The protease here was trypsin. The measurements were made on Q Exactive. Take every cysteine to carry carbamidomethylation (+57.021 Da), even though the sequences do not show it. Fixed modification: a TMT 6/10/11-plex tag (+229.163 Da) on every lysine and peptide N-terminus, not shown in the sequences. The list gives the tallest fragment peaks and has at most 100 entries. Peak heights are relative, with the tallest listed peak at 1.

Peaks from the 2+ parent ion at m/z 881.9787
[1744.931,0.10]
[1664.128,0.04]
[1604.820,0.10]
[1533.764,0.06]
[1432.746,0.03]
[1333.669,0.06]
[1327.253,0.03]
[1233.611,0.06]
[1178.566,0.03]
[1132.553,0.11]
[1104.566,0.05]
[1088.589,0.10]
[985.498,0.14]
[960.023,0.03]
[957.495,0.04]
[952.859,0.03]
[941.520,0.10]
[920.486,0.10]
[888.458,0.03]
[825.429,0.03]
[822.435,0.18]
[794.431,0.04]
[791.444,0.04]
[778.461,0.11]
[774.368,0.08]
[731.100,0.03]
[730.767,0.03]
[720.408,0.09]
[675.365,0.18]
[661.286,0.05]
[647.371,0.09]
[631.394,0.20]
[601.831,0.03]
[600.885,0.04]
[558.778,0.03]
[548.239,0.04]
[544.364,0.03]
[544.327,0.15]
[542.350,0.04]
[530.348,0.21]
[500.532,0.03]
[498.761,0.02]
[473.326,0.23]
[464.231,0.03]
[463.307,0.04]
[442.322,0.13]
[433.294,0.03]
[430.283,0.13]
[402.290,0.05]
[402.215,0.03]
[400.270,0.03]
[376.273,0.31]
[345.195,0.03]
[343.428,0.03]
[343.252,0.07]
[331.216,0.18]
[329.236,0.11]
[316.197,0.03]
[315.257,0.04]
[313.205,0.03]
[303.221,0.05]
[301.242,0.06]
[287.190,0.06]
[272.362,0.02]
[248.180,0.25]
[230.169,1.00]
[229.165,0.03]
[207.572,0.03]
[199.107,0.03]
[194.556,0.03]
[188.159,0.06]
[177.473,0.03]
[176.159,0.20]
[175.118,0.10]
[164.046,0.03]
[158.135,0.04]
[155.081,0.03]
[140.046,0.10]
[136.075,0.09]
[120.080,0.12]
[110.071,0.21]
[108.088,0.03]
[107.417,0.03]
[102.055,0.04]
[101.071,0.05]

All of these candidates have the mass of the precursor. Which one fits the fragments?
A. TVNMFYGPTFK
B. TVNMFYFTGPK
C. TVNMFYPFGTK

Answer: B

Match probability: 99%
Fragment ions: 120.080 -> immonium F | 136.075 -> immonium Y | 230.169 -> intact tag | 303.221 -> a1 | 331.216 -> b1 | 376.273 -> y1 | 402.290 -> a2 | 430.283 -> b2 | 473.326 -> y2 | 530.348 -> y3 | 544.327 -> b3 | 631.394 -> y4 | 647.371 -> a4 | 675.365 -> b4 | 778.461 -> y5 | 822.435 -> b5 | 941.520 -> y6 | 957.495 -> a6 | 985.498 -> b6 | 1088.589 -> y7 | 1104.566 -> a7 | 1132.553 -> b7 | 1233.611 -> b8 | 1333.669 -> y9 | 1432.746 -> y10